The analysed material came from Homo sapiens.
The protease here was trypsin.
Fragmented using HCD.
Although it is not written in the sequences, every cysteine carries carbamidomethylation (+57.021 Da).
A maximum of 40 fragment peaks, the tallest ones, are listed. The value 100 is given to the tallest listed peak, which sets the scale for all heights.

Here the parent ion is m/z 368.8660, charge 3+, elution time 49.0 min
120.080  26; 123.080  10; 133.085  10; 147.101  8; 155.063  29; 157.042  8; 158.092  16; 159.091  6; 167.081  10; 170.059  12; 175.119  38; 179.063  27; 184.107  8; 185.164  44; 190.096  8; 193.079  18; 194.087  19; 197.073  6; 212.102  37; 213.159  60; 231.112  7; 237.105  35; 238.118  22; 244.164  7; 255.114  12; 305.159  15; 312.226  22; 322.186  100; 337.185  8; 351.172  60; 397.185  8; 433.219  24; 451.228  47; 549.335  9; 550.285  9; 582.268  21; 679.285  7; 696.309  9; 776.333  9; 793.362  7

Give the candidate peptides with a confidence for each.
VIVPNMEFR [99%]

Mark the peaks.
ion	m/z
Imm-F	120.08
y1-NH3	158.09
y1	175.12
int(PN-CO)	184.11
a2	185.16
int(PN)	212.10
b2	213.16
y2-NH3	305.16
b3	312.23
y2	322.19
y6++	397.19
y3-H2O	433.22
y3	451.23
y4	582.27
y5-NH3	679.29
y5	696.31
y6-NH3	776.33
y6	793.36

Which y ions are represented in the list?
y1, y2, y3, y4, y5 and y6.

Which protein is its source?
Exportin-2 (CSE1L, P55060), residues 347 to 355.

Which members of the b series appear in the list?
b2 and b3.